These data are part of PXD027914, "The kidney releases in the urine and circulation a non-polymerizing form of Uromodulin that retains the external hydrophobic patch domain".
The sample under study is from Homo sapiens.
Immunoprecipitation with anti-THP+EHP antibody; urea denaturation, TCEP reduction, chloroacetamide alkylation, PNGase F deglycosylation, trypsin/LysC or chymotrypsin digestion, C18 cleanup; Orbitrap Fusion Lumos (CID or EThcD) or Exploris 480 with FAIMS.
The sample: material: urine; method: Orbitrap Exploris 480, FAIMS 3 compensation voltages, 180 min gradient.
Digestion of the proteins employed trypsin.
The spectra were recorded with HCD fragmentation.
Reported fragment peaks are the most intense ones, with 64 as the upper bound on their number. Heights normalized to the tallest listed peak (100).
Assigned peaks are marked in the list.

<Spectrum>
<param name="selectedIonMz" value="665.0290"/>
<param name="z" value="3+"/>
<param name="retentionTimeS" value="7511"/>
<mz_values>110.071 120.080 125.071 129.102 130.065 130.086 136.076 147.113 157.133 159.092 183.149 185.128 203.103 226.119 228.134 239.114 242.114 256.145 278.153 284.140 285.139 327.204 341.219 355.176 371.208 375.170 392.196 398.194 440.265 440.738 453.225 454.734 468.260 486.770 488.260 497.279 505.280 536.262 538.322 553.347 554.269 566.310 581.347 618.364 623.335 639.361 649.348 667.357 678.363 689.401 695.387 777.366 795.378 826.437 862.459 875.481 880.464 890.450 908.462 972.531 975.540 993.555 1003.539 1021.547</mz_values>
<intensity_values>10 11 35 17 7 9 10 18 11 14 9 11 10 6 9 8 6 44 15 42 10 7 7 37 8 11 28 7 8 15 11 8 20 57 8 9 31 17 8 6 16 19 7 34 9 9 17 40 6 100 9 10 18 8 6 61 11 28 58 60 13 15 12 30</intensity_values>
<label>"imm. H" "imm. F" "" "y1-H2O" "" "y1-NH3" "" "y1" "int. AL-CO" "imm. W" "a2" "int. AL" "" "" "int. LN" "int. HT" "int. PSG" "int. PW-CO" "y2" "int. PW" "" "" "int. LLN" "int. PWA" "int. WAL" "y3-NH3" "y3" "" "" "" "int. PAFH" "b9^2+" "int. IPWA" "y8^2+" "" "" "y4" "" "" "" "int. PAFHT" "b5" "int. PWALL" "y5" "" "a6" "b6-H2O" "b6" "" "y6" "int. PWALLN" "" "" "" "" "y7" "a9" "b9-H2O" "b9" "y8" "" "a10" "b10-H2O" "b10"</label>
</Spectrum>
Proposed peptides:
* LPAFHTPSGIPWALLNMK (firm, 98%)
Theoretical neutral mass: 1992.0655 Da
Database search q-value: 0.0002
Organism: Homo sapiens
Observed mass: 1992.065 Da
Specificity: one end was not made by the enzyme